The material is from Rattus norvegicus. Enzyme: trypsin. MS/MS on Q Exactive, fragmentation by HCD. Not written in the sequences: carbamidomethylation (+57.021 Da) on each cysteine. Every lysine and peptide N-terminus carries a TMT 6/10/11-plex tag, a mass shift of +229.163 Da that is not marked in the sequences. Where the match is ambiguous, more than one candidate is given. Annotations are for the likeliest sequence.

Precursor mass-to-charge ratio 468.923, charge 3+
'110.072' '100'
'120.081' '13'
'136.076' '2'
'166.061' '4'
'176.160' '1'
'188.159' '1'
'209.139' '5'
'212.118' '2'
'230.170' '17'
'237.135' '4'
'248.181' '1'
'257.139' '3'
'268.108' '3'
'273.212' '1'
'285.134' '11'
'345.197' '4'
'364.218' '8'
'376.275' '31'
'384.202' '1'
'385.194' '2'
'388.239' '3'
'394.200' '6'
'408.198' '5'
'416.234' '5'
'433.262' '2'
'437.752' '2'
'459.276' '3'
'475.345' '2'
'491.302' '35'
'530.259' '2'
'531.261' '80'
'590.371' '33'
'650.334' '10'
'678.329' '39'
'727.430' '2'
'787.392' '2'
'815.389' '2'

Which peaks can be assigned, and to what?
{"immonium H": 110.072, "immonium F": 120.081, "internal HV-CO": 209.139, "cleaved tag": 230.170, "internal HV": 237.135, "internal FH-CO": 257.139, "internal FH": 285.134, "b1": 345.197, "y4++": 364.218, "y1": 376.275, "internal FHV": 384.202, "a2": 388.239, "b5++": 408.198, "b2": 416.234, "y5++": 437.752, "y2": 491.302, "b3": 531.261, "y3": 590.371, "a4": 650.334, "b4": 678.329, "y4": 727.430, "a5": 787.392, "b5": 815.389}

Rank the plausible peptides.
DADFHVDK 99%